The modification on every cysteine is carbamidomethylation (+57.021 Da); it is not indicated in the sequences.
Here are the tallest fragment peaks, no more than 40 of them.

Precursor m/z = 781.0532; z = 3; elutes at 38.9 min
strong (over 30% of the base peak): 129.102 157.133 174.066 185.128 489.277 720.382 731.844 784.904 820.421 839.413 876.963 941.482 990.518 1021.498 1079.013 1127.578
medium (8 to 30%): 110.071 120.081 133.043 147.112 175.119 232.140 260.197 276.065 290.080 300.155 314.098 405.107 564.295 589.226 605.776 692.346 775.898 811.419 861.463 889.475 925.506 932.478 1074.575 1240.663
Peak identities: y1 +R 175.119, y2 +G 232.140, y4 +KE 489.277, y8 889.475, y9 +T 990.518, y10 +H 1127.578, y10^2 564.295, y11 +L 1240.663, y13^2 +AQ 720.382, y14^2 +E 784.904, y15^2 +A 820.421, y16^2 +L 876.963, y17^2 +E 941.482, y18^2 +C 1021.498, y19^2 +D 1079.013, b2 +AL 185.128, b3 +D 300.155, b5 +CE 589.226, y14-H2O^2 775.898, y15-H2O^2 811.419, y17-H2O^2 932.478, a2 157.133, DC internal 276.065, CE internal 290.080, DCE internal 405.107, imm(H) 110.071, imm(C(cam)) 133.043
Likeliest peptide: ALDCELAEAQLHTTAIDKEGR (confidence 99%)
PTMs: only the fixed ones
Calculated mass: 2340.1380 Da
Error: -0.1 ppm
Explained intensity: 74%
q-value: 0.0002
Measured neutral mass: 2340.138 Da

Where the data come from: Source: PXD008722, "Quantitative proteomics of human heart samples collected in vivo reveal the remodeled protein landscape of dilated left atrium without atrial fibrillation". Source species: Homo sapiens. Digestion enzyme: trypsin. Instrument used: Q Exactive. Fragmentation used: HCD.